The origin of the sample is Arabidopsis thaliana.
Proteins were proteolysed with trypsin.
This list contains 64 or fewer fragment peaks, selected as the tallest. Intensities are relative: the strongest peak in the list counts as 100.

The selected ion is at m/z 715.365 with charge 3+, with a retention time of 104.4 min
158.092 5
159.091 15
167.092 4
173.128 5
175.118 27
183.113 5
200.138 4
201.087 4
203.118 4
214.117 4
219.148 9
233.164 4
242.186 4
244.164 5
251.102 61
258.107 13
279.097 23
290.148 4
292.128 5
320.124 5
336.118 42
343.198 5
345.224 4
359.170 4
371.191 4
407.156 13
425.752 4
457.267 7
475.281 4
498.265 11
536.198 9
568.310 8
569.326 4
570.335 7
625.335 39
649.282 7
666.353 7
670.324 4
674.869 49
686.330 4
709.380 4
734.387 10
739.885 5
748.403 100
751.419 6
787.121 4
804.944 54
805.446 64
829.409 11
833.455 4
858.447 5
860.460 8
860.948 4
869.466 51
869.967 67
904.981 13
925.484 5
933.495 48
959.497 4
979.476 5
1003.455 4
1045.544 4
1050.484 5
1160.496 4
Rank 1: DYGAELFVNGEVVPRPPER
Match confidence: almost certain
Modifications: none
Monoisotopic mass: 2143.0698 Da
Bond coverage: 13 of 18
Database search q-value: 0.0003
Residues whose order the peaks leave open: D1-Y2, G10-E11, P14-R15, P16-E18
Ions assigned:
mz,ion
175.118,y1
498.265,y4
751.419,y6
425.752,y7²⁺
475.281,y8²⁺
568.310,y10²⁺
625.335,y11²⁺
674.869,y12²⁺
748.403,y13²⁺
804.944,y14²⁺
869.466,y15²⁺
904.981,y16²⁺
933.495,y17²⁺
279.097,b2
336.118,b3
407.156,b4
536.198,b5
649.282,b6
158.092,y1-NH3
734.387,y6-NH3
833.455,y7-NH3
666.353,y12-NH3²⁺
739.885,y13-NH3²⁺
860.460,y15-H2O²⁺
860.948,y15-NH3²⁺
251.102,a2
201.087,internal AE
214.117,internal VN
258.107,internal GAE
292.128,internal YGA
371.191,internal GAEL
805.446,y14²⁺ isotope
869.967,y15²⁺ isotope